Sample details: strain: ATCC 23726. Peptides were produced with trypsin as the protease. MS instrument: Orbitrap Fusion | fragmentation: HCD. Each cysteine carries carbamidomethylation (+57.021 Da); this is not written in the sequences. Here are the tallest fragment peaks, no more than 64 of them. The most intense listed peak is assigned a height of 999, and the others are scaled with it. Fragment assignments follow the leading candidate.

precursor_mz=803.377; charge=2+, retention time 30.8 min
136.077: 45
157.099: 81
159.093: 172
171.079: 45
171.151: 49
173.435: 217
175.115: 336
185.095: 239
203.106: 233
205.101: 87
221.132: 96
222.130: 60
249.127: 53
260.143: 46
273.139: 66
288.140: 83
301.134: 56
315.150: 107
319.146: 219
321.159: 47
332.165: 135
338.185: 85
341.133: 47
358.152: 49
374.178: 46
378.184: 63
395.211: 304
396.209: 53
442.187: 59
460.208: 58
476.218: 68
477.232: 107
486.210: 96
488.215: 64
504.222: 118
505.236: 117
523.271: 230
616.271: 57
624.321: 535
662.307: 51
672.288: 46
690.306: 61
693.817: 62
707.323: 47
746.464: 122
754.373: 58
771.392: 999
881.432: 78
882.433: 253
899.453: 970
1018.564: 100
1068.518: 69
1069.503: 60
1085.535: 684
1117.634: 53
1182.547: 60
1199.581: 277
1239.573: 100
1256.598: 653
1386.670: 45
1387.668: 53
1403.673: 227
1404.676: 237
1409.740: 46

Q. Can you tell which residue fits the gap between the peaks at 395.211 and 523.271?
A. The gap comes to 128.060. The residue that fits is glutamine (Q), residue mass 128.059.

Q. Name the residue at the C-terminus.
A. R (arginine).

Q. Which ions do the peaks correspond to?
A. imm Y 136.08; imm W 159.09; b2-H2O 185.10; b2 203.11; int FG 205.10; int TF-CO 221.13; int TF 249.13; int NW-CO 273.14; int NW 301.13; int WQ 315.15; int FGN 319.15; y2-NH3 321.16; b3-H2O 332.17; y2 338.19; y3-NH3 378.18; y3 395.21; b5-NH3 504.22; y4 523.27; y5 624.32; b6-NH3 690.31; b6 707.32; y6 771.39; y7-NH3 882.43; y7 899.45; y8 1085.54; y9-NH3 1182.55; y9 1199.58; y10-NH3 1239.57; y10 1256.60; y11 1403.67; y11 13C 1404.68

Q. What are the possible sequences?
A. TTFGNWQFTQGYR (99%)

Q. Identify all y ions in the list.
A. y2, y3, y4, y5, y6, y7, y8, y9, y10 and y11.

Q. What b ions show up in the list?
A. b2 and b6.